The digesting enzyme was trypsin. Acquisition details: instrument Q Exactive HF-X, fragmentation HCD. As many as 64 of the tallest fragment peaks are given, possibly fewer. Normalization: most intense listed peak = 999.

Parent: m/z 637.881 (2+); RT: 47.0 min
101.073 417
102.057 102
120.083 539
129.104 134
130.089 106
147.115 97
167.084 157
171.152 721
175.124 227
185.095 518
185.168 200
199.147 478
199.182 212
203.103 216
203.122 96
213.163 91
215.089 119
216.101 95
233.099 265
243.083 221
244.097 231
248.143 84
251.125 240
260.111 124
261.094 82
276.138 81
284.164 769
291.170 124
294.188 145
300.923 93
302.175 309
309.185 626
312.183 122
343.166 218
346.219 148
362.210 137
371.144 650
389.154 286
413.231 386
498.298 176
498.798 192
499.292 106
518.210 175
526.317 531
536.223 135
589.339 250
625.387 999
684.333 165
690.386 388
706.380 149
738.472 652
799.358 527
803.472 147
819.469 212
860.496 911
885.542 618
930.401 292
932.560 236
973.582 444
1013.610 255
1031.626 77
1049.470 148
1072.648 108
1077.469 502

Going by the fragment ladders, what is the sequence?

The precursor, m/z 637.881 with charge state 2+, has neutral mass 1273.747 Da.

Series: y; read from: C-terminus; start: water plus a proton (19.018):
y1 147.115: +128.097 = K
y3 291.170: +144.055 = perhaps G + S (order unknown)
y4 362.210: +71.040 = A
y? 589.339: +227.129 = perhaps A + R, or L/I + N, or Q + V (order unknown)
y? 690.386: +101.047 = T
y? 803.472: +113.086 = L/I
y? 860.496: +57.024 = G
y? 973.582: +113.086 = L/I
y? 1072.648: +99.066 = V
From the last y ion to the whole peptide (MH+): 202.11 = a mass that would fit T + T

We read the b series from the N-terminus, starting from a proton (1.007):
b2 203.103: +202.096 = perhaps A + M, or T + T (order unknown)
b3 302.175: +99.072 = V

From these steps alone: {202.096}VLGLT{227.129}A{144.055}K. Leu and Ile weigh the same, so both are written L.

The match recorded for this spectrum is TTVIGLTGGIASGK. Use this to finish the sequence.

The gap of 202.096 is TT, calculated 202.095.
The gap of 227.129 is GGI, calculated 227.127.
The gap of 144.055 is SG, calculated 144.053.
Peptide mass: 1273.724 Da (calculated).

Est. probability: 99%
Fragment ions:
mz,ion
860.496,y_10
284.164,b_3-H2O
185.095,b_2-H2O
973.582,y_11
690.386,y_8
302.175,b_3
589.339,y_7
203.103,b_2
803.472,y_9
362.210,y_4
129.104,y_1-H2O
291.170,y_3
1072.648,y_12
130.089,y_1-NH3
147.115,y_1
216.101,internal TGG
Probably mixed in: EMQFIVITHR [z=2] - b_2 261.094, y_2 312.183, b_3 389.154, y_3 413.231, y_4 526.317, b_4 536.223, y_5 625.387, y_6 738.472, y_7 885.542